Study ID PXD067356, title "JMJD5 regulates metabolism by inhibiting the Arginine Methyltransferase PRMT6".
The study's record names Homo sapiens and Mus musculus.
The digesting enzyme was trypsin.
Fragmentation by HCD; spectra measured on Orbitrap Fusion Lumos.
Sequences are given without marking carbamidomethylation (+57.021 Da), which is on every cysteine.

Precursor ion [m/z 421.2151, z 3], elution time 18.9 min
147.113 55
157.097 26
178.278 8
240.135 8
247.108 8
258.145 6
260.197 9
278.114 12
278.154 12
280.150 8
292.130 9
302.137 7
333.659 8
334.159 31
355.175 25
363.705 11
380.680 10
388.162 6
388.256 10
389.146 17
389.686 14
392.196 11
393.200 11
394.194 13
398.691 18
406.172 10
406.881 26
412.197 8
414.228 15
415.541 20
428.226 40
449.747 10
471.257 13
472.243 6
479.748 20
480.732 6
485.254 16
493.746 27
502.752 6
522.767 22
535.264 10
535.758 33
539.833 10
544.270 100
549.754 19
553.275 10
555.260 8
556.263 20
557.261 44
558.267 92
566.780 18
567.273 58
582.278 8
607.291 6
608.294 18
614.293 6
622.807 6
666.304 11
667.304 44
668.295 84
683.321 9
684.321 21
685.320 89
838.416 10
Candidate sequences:
1. (carb)-IQREREMEK | 85%
Calculated monoisotopic mass: 1260.6245 Da | Mass error: -0.8 ppm | Share of listed intensity explained: 32% | From protein: Nuclear speckle splicing regulatory protein 1 (NSRP1, Q9H0G5) | Protein positions: 126-134 | Residues whose order the peaks leave open: Q2-R5
Fragment annotation: {"147.113": "y1", "157.097": "b1", "258.145": "y2-H2O", "363.705": "b5 2+", "415.541": "precursor-NH3 3+", "428.226": "b6 2+", "480.732": "y7-NH3 2+", "493.746": "b7 2+", "544.270": "y8-H2O 2+", "549.754": "b8-NH3 2+", "553.275": "y8 2+", "558.267": "b8 2+", "838.416": "b6-NH3"}